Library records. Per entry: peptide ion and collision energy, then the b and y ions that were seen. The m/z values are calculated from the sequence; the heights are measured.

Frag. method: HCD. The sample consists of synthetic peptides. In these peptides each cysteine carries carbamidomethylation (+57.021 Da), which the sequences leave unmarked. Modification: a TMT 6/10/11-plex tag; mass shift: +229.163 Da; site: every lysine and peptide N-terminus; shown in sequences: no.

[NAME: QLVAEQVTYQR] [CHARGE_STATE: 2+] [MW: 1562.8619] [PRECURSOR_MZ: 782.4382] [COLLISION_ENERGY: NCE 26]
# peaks
(175.119 : 43) y1
(303.178 : 8) y2
(358.229 : 100) b1
(466.241 : 7) y3
(471.313 : 74) b2
(567.289 : 18) y4
(570.381 : 80) b3
(641.418 : 27) b4
(666.357 : 8) y5
(770.461 : 43) b5
(794.416 : 36) y6
(898.520 : 32) b6
(923.458 : 24) y7
(994.495 : 79) y8
(997.588 : 33) b7
(1093.564 : 55) y9
(1098.636 : 25) b8
(1206.648 : 68) y10
(1261.699 : 8) b9
(1389.758 : 20) b10

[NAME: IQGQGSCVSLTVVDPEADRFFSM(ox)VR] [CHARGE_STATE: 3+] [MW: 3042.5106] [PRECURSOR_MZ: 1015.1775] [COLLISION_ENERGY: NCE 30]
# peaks
(175.119 : 4) y1
(343.254 : 9) b1
(471.313 : 4) b2
(479.750 : 12) y7^2+
(528.334 : 1) b3
(572.782 : 4) y9^2+
(656.393 : 2) b4
(685.830 : 100) y11^2+
(800.446 : 2) b6
(960.477 : 4) b7
(1059.545 : 6) b8
(1146.578 : 2) b9
(1194.570 : 1) y21^2+
(1195.105 : 2) b20^2+
(1259.661 : 2) b10
(1287.110 : 1) y23^2+
(1351.139 : 4) y24^2+
(1360.709 : 2) b11
(1370.652 : 2) y11
(1435.207 : 1) b24^2+
(1459.778 : 1) b12
(1558.846 : 1) b13
(1673.873 : 28) b14

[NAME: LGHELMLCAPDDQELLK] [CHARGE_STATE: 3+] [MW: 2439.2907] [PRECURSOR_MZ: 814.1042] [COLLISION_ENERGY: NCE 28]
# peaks
(269.171 : 2) b3^2+
(333.692 : 24) b4^2+
(343.254 : 1) b1
(376.276 : 69) y1
(390.234 : 82) b5^2+
(400.276 : 1) b2
(430.276 : 1) y5^2+
(455.755 : 100) b6^2+
(489.360 : 74) y2
(512.297 : 60) b7^2+
(537.335 : 6) b3
(592.312 : 75) b8^2+
(593.829 : 100) y8^2+
(602.444 : 56) y3
(627.830 : 52) b9^2+
(629.348 : 24) y9^2+
(666.377 : 12) b4
(676.357 : 2) b10^2+
(709.363 : 6) y10^2+
(731.486 : 32) y4
(733.870 : 8) b11^2+
(765.905 : 2) y11^2+
(779.461 : 19) b5
(791.384 : 19) b12^2+
(855.413 : 15) b13^2+
(859.545 : 17) y5
(910.502 : 26) b6
(919.934 : 35) b14^2+
(974.572 : 12) y6
(976.476 : 17) b15^2+
(1023.586 : 24) b7
(1033.018 : 5) b16^2+
(1089.599 : 9) y7
(1183.616 : 20) b8
(1186.652 : 92) y8
(1254.654 : 45) b9
(1257.689 : 18) y9
(1417.719 : 11) y10
(1466.733 : 1) b11
(1530.803 : 3) y11
(1581.760 : 1) b12

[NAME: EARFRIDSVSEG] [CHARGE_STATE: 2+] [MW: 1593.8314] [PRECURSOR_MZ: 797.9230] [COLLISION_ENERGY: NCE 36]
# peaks
(205.082 : 2) y2
(292.114 : 4) y3
(359.213 : 13) b1
(430.250 : 3) b2
(501.806 : 7) b6^2+
(559.319 : 100) b7^2+
(586.351 : 5) b3
(602.835 : 10) b8^2+
(618.820 : 40) y11^2+
(652.370 : 4) b9^2+
(695.886 : 5) b10^2+
(733.419 : 3) b4
(760.407 : 25) b11^2+
(862.427 : 3) y8
(1009.495 : 9) y9
(1236.633 : 6) y11

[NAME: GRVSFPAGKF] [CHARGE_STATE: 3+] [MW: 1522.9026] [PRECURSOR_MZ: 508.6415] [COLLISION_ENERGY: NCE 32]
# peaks
(166.086 : 4) y1
(222.150 : 8) b2^2+
(315.200 : 14) b4^2+
(374.731 : 76) y5^2+
(388.734 : 19) b5^2+
(437.261 : 13) b6^2+
(448.266 : 5) y6^2+
(472.779 : 10) b7^2+
(501.290 : 4) b8^2+
(523.344 : 9) y2
(580.366 : 48) y3
(629.393 : 3) b4
(651.403 : 41) y4
(748.456 : 100) y5
(776.462 : 11) b5
(895.524 : 8) y6
(944.552 : 3) b7
(982.556 : 5) y7
(1001.573 : 3) b8
(1081.624 : 3) y8

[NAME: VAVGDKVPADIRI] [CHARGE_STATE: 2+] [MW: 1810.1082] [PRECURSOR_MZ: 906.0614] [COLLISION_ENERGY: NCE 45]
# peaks
(288.203 : 100) y2
(329.239 : 28) b1
(400.276 : 31) b2
(401.287 : 79) y3
(499.344 : 9) b3
(514.829 : 4) b6^2+
(516.314 : 3) y4
(556.366 : 3) b4
(570.869 : 2) y8^2+
(671.393 : 22) b5
(684.404 : 4) y6
(705.922 : 5) b10^2+
(783.472 : 3) y7
(1028.651 : 6) b6
(1140.730 : 4) y8

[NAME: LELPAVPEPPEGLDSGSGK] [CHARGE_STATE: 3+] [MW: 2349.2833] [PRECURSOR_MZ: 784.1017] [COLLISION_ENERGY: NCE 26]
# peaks
(376.276 : 4) y1
(433.297 : 4) y2
(472.297 : 3) b2
(520.329 : 3) y3
(577.351 : 6) y4
(585.381 : 7) b3
(588.309 : 3) y10^2+
(636.835 : 100) y11^2+
(664.383 : 6) y5
(749.883 : 24) y13^2+
(753.471 : 13) b5
(779.410 : 7) y6
(852.539 : 46) b6
(949.515 : 3) y8
(1078.635 : 28) b8
(1175.611 : 4) y10
(1272.663 : 6) y11
(1498.759 : 3) y13

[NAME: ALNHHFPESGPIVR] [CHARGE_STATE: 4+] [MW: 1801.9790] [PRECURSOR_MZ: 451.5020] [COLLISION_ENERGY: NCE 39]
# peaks
(175.119 : 39) y1
(242.666 : 27) y4^2+
(271.176 : 3) y5^2+
(274.187 : 42) y2
(301.207 : 10) b1
(333.200 : 4) b4^2+
(379.214 : 9) y7^2+
(387.271 : 59) y3
(401.730 : 61) b5^2+
(414.291 : 11) b2
(475.264 : 30) b6^2+
(484.324 : 41) y4
(528.334 : 37) b3
(541.346 : 16) y5
(588.312 : 3) b8^2+
(628.378 : 18) y6
(665.393 : 100) b4
(757.420 : 4) y7
(802.452 : 9) b5
(949.521 : 3) b6

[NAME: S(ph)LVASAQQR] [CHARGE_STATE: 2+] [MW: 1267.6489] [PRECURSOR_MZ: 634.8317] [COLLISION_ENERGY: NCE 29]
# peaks
(175.119 : 60) y1
(303.178 : 16) y2
(397.169 : 96) b1
(431.236 : 11) y3
(502.273 : 19) y4
(510.253 : 9) b2
(589.305 : 55) y5
(609.321 : 82) b3
(660.342 : 100) y6
(680.358 : 40) b4
(759.411 : 52) y7
(767.390 : 7) b5
(838.427 : 8) b6
(872.495 : 75) y8
(966.486 : 14) b7
(1094.544 : 7) b8

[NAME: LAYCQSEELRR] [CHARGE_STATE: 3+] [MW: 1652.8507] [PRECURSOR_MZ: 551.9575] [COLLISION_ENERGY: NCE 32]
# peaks
(166.114 : 4) y2^2+
(175.119 : 78) y1
(222.656 : 48) y3^2+
(287.177 : 37) y4^2+
(331.220 : 2) y2
(343.254 : 13) b1
(351.698 : 6) y5^2+
(395.214 : 12) y6^2+
(414.291 : 60) b2
(444.304 : 7) y3
(459.244 : 9) y7^2+
(539.259 : 10) y8^2+
(573.347 : 14) y4
(577.355 : 100) b3
(620.791 : 10) y9^2+
(656.309 : 40) y10^2+
(702.389 : 12) y5
(737.385 : 40) b4
(740.377 : 82) b10^2+
(789.421 : 15) y6
(865.444 : 17) b5
(917.480 : 13) y7
(1081.519 : 14) b7
(1210.561 : 14) b8
(1323.645 : 4) b9

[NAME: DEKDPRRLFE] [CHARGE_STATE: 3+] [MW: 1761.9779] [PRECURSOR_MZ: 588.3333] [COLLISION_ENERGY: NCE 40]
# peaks
(148.060 : 2) y1
(295.129 : 2) y2
(409.238 : 100) y6^2+
(416.252 : 1) b3^2+
(473.766 : 33) b4^2+
(564.314 : 2) y4
(817.468 : 6) y6
(831.498 : 1) b3
(946.525 : 16) b4

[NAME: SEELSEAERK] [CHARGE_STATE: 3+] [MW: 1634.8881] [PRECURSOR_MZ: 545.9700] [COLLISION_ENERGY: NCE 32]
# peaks
(266.692 : 41) y2^2+
(317.202 : 10) b1
(331.213 : 3) y3^2+
(366.732 : 100) y4^2+
(376.276 : 44) y1
(446.245 : 15) b2
(474.769 : 5) y6^2+
(531.311 : 55) y7^2+
(575.287 : 48) b3
(595.833 : 22) y8^2+
(630.817 : 19) b9^2+
(660.354 : 20) y9^2+
(688.371 : 32) b4
(775.404 : 26) b5
(904.446 : 53) b6
(975.483 : 10) b7
(1104.526 : 14) b8